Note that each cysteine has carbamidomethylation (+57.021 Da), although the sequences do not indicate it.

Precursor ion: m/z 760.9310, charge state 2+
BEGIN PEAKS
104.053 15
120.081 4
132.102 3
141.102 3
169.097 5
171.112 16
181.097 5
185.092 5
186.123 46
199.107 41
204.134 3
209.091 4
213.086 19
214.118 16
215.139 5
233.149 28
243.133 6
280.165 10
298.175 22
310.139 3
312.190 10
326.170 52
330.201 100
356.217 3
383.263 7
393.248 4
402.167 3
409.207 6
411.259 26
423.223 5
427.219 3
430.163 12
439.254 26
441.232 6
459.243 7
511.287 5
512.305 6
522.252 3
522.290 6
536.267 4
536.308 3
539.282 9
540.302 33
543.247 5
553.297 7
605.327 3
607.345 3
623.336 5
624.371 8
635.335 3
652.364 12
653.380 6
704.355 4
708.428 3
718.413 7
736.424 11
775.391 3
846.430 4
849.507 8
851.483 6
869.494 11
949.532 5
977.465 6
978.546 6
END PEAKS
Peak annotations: 132.102 is y1 +L | 233.149 is y2 +T | 330.201 is y3 +P | 459.243 is y4 +E | 869.494 is y8 | 214.118 is b2 +NV | 539.282 is b5 +PDI | 652.364 is b6 +L | 949.532 is b9 +PSI | 215.139 is y2-H2O | 312.190 is y3-H2O | 441.232 is y4-H2O | 851.483 is y8-H2O | 522.252 is b5-NH3 | 635.335 is b6-NH3 | 186.123 is a2 | 511.287 is a5 | 624.371 is a6 | 280.165 is internal LPS-H2O | 298.175 is internal LPS | 326.170 is internal PDI | 356.217 is internal IIE | 411.259 is internal ILPS | 439.254 is internal PDIL | 536.308 is internal PDILP | 540.302 is internal PSIIE | 623.336 is internal PDILPS
Proposed peptide: NVPDILPSIIEPTL [99%]
Modified residues: none
Precursor error: -1.5 ppm
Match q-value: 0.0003

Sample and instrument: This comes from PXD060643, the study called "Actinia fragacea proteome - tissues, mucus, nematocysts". The sample was obtained from Actinia fragacea. Sample details: material: nematocysts; extract: SDT buffer protein extract, trypsin digest. Peptides were generated by digestion with trypsin. Tandem mass spectra were obtained on Q Exactive HF.